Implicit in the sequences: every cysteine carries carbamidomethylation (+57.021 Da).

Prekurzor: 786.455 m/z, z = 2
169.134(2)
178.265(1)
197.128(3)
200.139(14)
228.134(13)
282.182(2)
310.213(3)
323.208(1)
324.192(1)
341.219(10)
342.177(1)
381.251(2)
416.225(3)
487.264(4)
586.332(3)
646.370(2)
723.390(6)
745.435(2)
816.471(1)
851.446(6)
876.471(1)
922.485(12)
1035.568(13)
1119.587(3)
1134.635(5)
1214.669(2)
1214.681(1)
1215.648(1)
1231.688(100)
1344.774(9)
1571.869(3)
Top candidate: NLLPVLAQHVAGPSR
Confidence: 0.99
Modifications: none | Formula: C70H118N22O19 | Share of listed intensity explained: 94% | Backbone bonds with an ion: 10 of 14 | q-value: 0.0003 | From protein: Myb-binding protein 1A (Mybbp1a, Q7TPV4) | Species: Mus musculus | Measured neutral mass: 1570.895 Da
Peak annotations: {"169.134": "internal-PV-CO", "197.128": "internal-PV", "200.139": "a_2", "228.134": "b_2", "310.213": "internal-LPV", "323.208": "b_3-H2O", "324.192": "b_3-NH3", "341.219": "b_3", "342.177": "y_3-NH3", "381.251": "internal-PVLA", "416.225": "y_4", "487.264": "y_5", "586.332": "y_6", "646.370": "internal-PVLAQH", "723.390": "y_7", "851.446": "y_8", "922.485": "y_9", "1035.568": "y_10", "1134.635": "y_11", "1214.669": "y_12-NH3", "1231.688": "y_12", "1344.774": "y_13"}

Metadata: Derived from Mus musculus. Recorded for this sample: strain: EGFP-SSC cell line; material: spermatogonial stem cell lysate; time: 48 h differentiation co-culture; extract: biotin-streptavidin peptide pull-down, on-bead digest. Protease for the digest: trypsin. Acquisition was done on Orbitrap Fusion Lumos. Charge deconvolution was applied to those fragments whose charge was readable.